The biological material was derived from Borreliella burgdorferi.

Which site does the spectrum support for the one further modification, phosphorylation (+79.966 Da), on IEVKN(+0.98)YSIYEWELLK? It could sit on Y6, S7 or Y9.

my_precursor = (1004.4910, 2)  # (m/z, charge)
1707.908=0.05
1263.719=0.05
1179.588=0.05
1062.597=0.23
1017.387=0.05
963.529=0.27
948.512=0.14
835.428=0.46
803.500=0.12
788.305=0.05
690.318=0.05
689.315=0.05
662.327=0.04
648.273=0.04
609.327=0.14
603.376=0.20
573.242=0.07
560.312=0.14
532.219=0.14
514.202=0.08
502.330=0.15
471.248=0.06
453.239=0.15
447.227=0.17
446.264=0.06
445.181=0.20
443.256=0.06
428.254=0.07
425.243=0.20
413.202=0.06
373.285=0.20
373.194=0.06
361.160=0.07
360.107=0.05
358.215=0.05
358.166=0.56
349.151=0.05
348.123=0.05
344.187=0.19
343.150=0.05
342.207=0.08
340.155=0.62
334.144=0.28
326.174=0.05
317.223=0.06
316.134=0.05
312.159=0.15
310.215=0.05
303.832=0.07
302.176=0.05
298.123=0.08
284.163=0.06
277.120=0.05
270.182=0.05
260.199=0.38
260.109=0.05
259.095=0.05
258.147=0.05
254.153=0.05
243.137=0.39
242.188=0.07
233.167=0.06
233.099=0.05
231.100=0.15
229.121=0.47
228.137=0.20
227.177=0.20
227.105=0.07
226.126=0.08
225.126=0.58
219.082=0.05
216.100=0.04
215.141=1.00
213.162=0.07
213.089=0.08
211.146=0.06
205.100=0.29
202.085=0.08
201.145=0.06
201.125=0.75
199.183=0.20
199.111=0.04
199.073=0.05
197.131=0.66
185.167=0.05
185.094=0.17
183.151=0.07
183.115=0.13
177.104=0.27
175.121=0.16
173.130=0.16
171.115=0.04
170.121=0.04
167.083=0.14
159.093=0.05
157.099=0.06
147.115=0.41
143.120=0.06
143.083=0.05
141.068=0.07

What is seen for b7 at 835.428 and b8 at 948.512 fits Y9 and does not fit S7. Y9 accounts for b7 at 835.428 and b8 at 948.512, which Y6 cannot do. The peptide is IEVKN(+0.98)YSIY(+79.97)EWELLK, with the modification on Y9.

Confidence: 95%
Fragment matches: 147.115 (y1 +K); 260.199 (y2 +L); 373.285 (y3 +L); 502.330 (y4 +E); 243.137 (b2 +IE); 342.207 (b3 +V); 835.428 (b7); 948.512 (b8 +I); 242.188 (y2-18); 225.126 (b2-18); 215.141 (a2); 445.181 (int. EWE); 159.093 (immonium W); 226.126 (b2-18 iso1)